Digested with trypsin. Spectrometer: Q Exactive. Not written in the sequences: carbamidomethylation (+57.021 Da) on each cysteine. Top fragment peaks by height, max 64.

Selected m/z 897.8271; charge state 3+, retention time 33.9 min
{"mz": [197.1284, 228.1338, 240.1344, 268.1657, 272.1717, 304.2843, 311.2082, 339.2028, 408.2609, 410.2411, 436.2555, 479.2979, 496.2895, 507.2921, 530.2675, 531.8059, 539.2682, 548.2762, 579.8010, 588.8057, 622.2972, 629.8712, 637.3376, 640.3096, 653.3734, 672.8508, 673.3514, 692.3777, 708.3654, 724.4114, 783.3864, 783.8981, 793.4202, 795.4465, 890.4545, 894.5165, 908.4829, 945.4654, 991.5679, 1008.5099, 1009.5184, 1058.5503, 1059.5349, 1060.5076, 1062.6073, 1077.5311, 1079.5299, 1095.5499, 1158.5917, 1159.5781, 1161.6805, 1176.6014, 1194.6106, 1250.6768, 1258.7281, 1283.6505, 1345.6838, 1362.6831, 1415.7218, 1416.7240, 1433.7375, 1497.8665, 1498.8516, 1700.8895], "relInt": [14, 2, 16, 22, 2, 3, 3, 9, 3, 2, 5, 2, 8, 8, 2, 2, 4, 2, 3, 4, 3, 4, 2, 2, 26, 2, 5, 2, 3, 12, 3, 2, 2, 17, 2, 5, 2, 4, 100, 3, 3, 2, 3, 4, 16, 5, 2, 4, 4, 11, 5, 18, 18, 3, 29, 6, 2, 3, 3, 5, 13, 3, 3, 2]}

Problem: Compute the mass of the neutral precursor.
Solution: 2690.459 Da, i.e. (m/z − 1.00728) × 3.

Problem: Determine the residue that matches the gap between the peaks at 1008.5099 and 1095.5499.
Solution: A gap of 87.0400 fits serine (S), residue mass 87.0320.

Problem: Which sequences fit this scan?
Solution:
1. QVEVVHTNTSVPAAPVAPVAAPAAAAPR (prob. 99%)

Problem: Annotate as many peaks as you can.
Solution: 197.1284 -> internal-VP; 228.1338 -> b_2; 240.1344 -> internal-PAA; 268.1657 -> internal-VPA; 272.1717 -> y_2; 339.2028 -> internal-VPAA; 436.2555 -> internal-PAAPV; 496.2895 -> y_11²⁺; 507.2921 -> internal-PAAPVA; 531.8059 -> y_12²⁺; 539.2682 -> b_10-H2O²⁺; 548.2762 -> b_10²⁺; 588.8057 -> b_11-H2O²⁺; 629.8712 -> y_14²⁺; 637.3376 -> b_12-H2O²⁺; 653.3734 -> y_7; 672.8508 -> b_13-H2O²⁺; 692.3777 -> b_6; 708.3654 -> b_14-H2O²⁺; 724.4114 -> y_8; 793.4202 -> b_7; 795.4465 -> y_9; 894.5165 -> y_10; 991.5679 -> y_11; 1008.5099 -> b_9; 1009.5184 -> b_9+i; 1062.6073 -> y_12; 1077.5311 -> b_10-H2O; 1095.5499 -> b_10; 1161.6805 -> y_13; 1176.6014 -> b_11-H2O; 1194.6106 -> b_11; 1250.6768 -> b_27-NH3²⁺; 1258.7281 -> y_14; 1345.6838 -> b_13-NH3; 1415.7218 -> b_14-H2O; 1416.7240 -> b_14-NH3; 1433.7375 -> b_14; 1497.8665 -> y_17; 1700.8895 -> b_17
Further peaks fit a co-eluting peptide: ILVHSGDSVTIQCPGAIASNPQDVSK, charge 3, m/z 898.46; its peaks: 673.3514 -> y_6; 908.4829 -> b_9; 945.4654 -> y_9; 1058.5503 -> y_10